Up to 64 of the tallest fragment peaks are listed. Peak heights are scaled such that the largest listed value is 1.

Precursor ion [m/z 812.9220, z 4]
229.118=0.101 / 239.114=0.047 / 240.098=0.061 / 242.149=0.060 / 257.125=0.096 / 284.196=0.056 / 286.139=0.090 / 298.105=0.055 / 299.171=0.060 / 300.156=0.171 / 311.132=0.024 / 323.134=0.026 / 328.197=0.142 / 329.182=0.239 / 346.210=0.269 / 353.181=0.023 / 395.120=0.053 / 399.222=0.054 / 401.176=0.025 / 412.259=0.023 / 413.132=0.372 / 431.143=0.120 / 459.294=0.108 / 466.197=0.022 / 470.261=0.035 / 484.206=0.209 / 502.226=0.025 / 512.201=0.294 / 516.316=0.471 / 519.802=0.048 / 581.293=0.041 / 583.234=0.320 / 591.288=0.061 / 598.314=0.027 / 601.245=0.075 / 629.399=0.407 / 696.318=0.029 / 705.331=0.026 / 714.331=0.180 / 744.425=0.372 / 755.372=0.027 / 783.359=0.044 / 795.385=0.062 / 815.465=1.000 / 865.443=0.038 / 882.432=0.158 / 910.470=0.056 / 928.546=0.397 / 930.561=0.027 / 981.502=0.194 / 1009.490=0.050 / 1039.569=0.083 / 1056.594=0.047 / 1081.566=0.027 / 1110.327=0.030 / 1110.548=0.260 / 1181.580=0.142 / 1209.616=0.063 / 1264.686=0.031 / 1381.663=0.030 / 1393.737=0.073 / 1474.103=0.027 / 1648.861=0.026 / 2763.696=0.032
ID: EGEDVALVATGSTVHEVVEAAQQLADLGIQAK, 90%
Chemical formula: C139H230N38O51; Error: +0.5 ppm; Matched intensity: 74%
Fragment matches:
ion	m/z
int EV	229.118
int QL	242.149
int QQ	257.125
int VAL	284.196
int DVA	286.139
b3-H2O+	298.105
int GIQ	299.171
int VEA	300.156
y3-H2O+	328.197
y3-NH3+	329.182
y3+	346.210
int DVAL	399.222
int LGIQ	412.259
b4-H2O+	413.132
b4+	431.143
y4+	459.294
b5-H2O+	512.201
y5+	516.316
y10-H2O++	519.802
b6-H2O+	583.234
b6+	601.245
y6+	629.399
b7-H2O+	696.318
b7+	714.331
y7+	744.425
b8-H2O+	795.385
y8+	815.465
y9+	928.546
y10-NH3+	1039.569
y10+	1056.594

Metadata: Digestion: trypsin.